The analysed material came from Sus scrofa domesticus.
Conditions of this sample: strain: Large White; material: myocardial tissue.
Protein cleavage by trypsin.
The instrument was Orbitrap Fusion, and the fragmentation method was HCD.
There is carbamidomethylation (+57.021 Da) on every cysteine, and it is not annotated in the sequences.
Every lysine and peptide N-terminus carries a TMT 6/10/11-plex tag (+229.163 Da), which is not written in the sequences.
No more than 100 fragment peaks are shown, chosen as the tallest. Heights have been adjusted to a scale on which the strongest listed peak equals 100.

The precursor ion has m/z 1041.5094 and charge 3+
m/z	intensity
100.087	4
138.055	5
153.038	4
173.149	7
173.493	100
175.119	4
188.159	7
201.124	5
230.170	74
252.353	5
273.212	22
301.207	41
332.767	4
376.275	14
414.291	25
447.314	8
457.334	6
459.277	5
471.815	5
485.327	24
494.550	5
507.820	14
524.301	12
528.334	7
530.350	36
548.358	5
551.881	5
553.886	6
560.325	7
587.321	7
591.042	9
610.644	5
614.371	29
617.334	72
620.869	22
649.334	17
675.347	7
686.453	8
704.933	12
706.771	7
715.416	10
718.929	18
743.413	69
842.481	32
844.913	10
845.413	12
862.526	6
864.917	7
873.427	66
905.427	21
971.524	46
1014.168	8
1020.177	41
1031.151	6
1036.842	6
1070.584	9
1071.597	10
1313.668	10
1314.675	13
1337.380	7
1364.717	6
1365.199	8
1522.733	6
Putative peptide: ALAEEVEVQDGPNEDGEM[Oxidation]FMRPGK [50%] or ALAEEVEVQDGPNEDGEMFM[Oxidation]RPGK [50%]
Marked peaks for the leading candidate: 230.170 = tag ion; 273.212 = a1; 301.207 = b1; 376.275 = y1; 414.291 = b2; 457.334 = a3; 485.327 = b3; 530.350 = y3; 614.371 = b4; 617.334 = y9-CH4SO 2+; 649.334 = y9 2+; 686.453 = y4; 715.416 = a5; 743.413 = b5; 842.481 = b6; 873.427 = y14-CH4SO 2+; 905.427 = y14 2+; 971.524 = b7; 1020.177 = parent-CH4SO 3+; 1070.584 = b8; 1313.668 = b10; 1314.675 = b10 isotope